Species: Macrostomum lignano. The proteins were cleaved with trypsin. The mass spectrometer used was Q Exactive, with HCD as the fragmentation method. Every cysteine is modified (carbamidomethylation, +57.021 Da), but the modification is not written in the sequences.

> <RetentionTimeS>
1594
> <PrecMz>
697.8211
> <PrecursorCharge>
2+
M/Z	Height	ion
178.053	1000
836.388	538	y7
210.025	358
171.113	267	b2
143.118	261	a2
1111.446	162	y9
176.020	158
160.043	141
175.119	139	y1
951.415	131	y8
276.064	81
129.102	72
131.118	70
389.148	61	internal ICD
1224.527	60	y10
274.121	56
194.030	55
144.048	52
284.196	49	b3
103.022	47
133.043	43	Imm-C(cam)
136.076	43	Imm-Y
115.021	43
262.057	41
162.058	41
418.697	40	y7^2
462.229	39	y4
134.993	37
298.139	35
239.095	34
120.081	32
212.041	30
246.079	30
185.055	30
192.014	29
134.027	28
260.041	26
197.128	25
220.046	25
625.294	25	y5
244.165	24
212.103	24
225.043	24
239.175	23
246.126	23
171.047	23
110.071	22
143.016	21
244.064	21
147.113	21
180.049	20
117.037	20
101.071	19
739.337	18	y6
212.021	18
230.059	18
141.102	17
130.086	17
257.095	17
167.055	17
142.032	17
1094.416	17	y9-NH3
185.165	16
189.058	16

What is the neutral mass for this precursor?
1393.628 Da, found by subtracting 1.00728 from the m/z and multiplying the difference by 2.

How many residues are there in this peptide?
It contains 12 residues.

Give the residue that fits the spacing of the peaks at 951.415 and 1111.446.
gap=160.031; residue=cysteine (C) with carbamidomethylation; residue mass=160.031

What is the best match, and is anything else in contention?
AVICDPNYATDR
Match probability: 0.99

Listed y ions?
y1, y4, y5, y6, y7, y8, y9 and y10.